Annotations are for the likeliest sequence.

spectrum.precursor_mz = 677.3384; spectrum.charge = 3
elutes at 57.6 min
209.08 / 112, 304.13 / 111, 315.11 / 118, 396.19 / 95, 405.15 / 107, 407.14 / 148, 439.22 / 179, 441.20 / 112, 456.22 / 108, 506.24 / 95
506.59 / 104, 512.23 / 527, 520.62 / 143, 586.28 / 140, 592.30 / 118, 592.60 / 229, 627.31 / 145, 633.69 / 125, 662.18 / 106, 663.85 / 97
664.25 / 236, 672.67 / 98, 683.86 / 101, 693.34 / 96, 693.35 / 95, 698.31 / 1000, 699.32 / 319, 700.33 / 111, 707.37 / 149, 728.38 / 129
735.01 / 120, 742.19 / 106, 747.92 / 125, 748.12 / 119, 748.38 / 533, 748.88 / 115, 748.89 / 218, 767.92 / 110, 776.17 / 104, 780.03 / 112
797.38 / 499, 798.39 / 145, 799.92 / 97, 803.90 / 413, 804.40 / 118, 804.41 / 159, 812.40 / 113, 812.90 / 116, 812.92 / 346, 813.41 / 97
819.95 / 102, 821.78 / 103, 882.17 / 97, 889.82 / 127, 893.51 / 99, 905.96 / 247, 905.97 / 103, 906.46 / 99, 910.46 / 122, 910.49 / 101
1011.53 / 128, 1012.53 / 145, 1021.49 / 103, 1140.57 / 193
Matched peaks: 698.31 [y5], 748.38 [y12(2+)], 512.23 [y4], 797.38 [y6], 803.90 [y13-H2O(2+) or y13-NH3(2+)], 812.92 [y13(2+)], 699.32 [y5 isotope], 905.96 [y14(2+)], 664.25 [b5], 1140.57 [y9], 407.14 [b3], 627.31 [y10(2+)], 798.39 [y6 isotope], 1011.53 [y8], 910.46 [y7], 441.20 [y3], 304.13 [y2], 506.59 [y8(2+)], 683.86 [y11(2+)]
Potential peptides:
  GYWQELIETLVWAHER, confident
Calculated mass: 2029.0058 Da | Precursor mass error: -6.1 ppm | Share of listed intensity explained: 50% | Measured neutral mass: 2028.993 Da | Order not shown by the fragments: G1-Y2, E15-R16

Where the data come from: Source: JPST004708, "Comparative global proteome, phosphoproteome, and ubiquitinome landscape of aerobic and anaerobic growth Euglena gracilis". The biological source of the sample is Euglena gracilis. Enzymatic digestion was performed using trypsin. MS2 resolution: low (0.5 m/z tolerance).